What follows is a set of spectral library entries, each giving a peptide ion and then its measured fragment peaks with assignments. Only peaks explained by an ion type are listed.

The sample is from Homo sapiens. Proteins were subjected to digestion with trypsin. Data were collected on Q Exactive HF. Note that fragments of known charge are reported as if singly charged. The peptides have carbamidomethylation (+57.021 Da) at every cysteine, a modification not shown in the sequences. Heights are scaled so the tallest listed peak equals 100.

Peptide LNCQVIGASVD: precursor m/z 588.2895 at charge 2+
101.071 5 [imm. Q]
133.043 9 [imm. C(cam)]
134.045 13 [y1+]
159.113 58 [internal-SV-CO]
187.108 66 [internal-SV]
198.087 68 [internal-GAS-H2O]
216.098 16 [internal-GAS]
228.134 20 [b2+]
233.113 50 [y2+]
275.081 10 [internal-NC]
289.096 27 [internal-CQ]
302.134 5 [y3-H2O+]
315.166 22 [internal-GASV]
320.145 12 [y3+]
329.181 5 [internal-IGAS]
341.218 6 [internal-QVI]
388.164 41 [b3+]
403.139 22 [internal-NCQ]
430.192 5 [y5-H2O+]
448.204 7 [y5+]
499.197 5 [b4-NH3+]
501.248 14 [internal-CQVI]
502.207 29 [internal-NCQV]
516.223 23 [b4+]
561.287 15 [y6+]
598.265 32 [b5-NH3+]
615.292 100 [b5+]
700.380 6 [a6+]
711.349 23 [b6-NH3+]
728.375 51 [b6+]
768.369 9 [b7-NH3+]
785.396 38 [b7+]
839.407 7 [b8-NH3+]
856.431 8 [b8+]
925.453 15 [b9-H2O+]
943.463 7 [b9+]
Reliability: secure

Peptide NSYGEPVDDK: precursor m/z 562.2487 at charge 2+
102.055 2 [imm. E]
129.102 8 [y1-H2O+]
130.086 3 [y1-NH3+]
136.076 45 [imm. Y]
147.113 6 [y1+]
169.133 4 [internal-PV-CO]
174.087 38 [a2+]
184.072 5 [b2-H2O+]
185.056 2 [b2-NH3+]
187.071 3 [internal-GE]
197.128 3 [internal-PV]
202.082 31 [b2+]
221.092 4 [internal-YG]
223.107 16 [internal-SY-CO]
233.092 1 [internal-SY-H2O]
251.102 4 [internal-SY]
262.139 22 [y2+]
284.124 2 [internal-GEP]
308.124 2 [internal-SYG]
312.155 15 [internal-PVD]
347.135 11 [b3-H2O+]
348.119 6 [b3-NH3+]
350.134 4 [internal-YGE]
359.156 2 [y3-H2O+]
365.145 15 [b3+]
377.166 19 [y3+]
405.140 2 [b4-NH3+]
427.182 18 [internal-PVDD]
476.235 2 [y4+]
533.199 1 [b5-H2O+]
553.243 1 [precursor-H2O++]
555.277 9 [y5-H2O+]
573.288 100 [y5+]
684.320 7 [y6-H2O+]
702.331 9 [y6+]
741.340 3 [y7-H2O+]
759.352 75 [y7+]
922.415 45 [y8+]
991.437 1 [y9-H2O+]
1009.447 6 [y9+]
Reliability: secure

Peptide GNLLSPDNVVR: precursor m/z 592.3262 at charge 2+
155.045 4 [b2-NH3+]
172.072 53 [b2+]
173.128 4 [internal-LS-CO]
175.119 15 [y1+]
199.180 7 [internal-LL-CO]
201.123 6 [internal-LS]
227.175 4 [internal-LL]
257.160 13 [a3+]
285.155 45 [b3+]
393.708 3 [y7++]
468.245 3 [b5-NH3+]
487.299 18 [y4+]
602.325 3 [y5+]
699.378 67 [y6+]
786.410 100 [y7+]
899.494 42 [y8+]
1012.576 3 [y9+]
Reliability: secure

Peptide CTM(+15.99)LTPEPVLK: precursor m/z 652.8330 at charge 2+
129.102 26 [y1-H2O+]
130.086 16 [y1-NH3+]
133.043 31 [a1+]
147.113 41 [y1+]
234.091 23 [a2+]
260.197 22 [y2+]
262.085 36 [b2+]
391.110 11 [b3-H2O+]
409.121 39 [b3+]
456.318 65 [y4+]
623.252 11 [b5+]
682.414 100 [y6+]
783.461 66 [y7+]
896.545 39 [y8+]
979.581 22 [y9-CH4SO+]
1043.579 20 [y9+]
Reliability: secure

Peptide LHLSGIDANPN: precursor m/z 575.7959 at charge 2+
110.072 8 [imm. H]
133.061 7 [y1+]
213.087 17 [y2-NH3+]
223.155 5 [a2+]
230.113 100 [y2+]
251.150 27 [b2+]
364.234 18 [b3+]
508.288 6 [b5+]
621.372 9 [b6+]
736.399 7 [b7+]
807.435 11 [b8+]
921.477 21 [b9+]
Reliability: secure